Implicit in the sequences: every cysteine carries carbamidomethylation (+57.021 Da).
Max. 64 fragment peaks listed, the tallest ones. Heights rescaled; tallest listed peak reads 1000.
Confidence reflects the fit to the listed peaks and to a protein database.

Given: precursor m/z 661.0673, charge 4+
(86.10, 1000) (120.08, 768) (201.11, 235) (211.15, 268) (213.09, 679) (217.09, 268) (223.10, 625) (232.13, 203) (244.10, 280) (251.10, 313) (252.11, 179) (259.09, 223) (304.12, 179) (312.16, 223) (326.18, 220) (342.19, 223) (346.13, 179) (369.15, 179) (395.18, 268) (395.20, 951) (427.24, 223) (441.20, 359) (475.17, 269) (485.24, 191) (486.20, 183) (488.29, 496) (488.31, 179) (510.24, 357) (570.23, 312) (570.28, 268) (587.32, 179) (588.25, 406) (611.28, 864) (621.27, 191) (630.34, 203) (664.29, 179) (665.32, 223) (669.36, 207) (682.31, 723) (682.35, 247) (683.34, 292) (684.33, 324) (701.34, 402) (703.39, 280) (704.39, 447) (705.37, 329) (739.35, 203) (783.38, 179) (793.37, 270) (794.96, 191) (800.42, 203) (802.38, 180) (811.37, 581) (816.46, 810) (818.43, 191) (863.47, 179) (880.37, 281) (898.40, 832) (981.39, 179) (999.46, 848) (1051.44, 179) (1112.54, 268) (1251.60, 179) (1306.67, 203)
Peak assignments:
mz,ion
86.10,L/I immonium
120.08,F immonium
213.09,int PD
259.09,int EE
312.16,b3-H2O
326.18,int PDL
346.13,int SEE
395.20,y3
441.20,b4-H2O
475.17,int SEEE
510.24,y4
570.23,b5-H2O
588.25,b5
611.28,y5
682.31,y6
683.34,b6-H2O
701.34,b6
793.37,y7-H2O
811.37,y7
880.37,y8-H2O
898.40,y8
999.46,y9
1112.54,y10
1251.60,b11-H2O
Candidate: LSEEEILENPDLFLTSEATDYGR (0.90)
Chemical formula: C115H177N27O44
Error: -1.6 ppm
Bonds covered: 10 of 22
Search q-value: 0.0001
Protein: Reticulocalbin-2 (RCN2, Q14257)
Species: Homo sapiens
Residues the ladder does not order: L1-E5, L7-F13, Y21-R23

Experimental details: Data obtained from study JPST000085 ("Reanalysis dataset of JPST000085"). The sample material stems from Homo sapiens. Conditions of this sample: strain: 585A1 induced pluripotent stem cell line; material: cells. Proteins were cut into peptides with trypsin. Acquisition was done on TripleTOF 5600.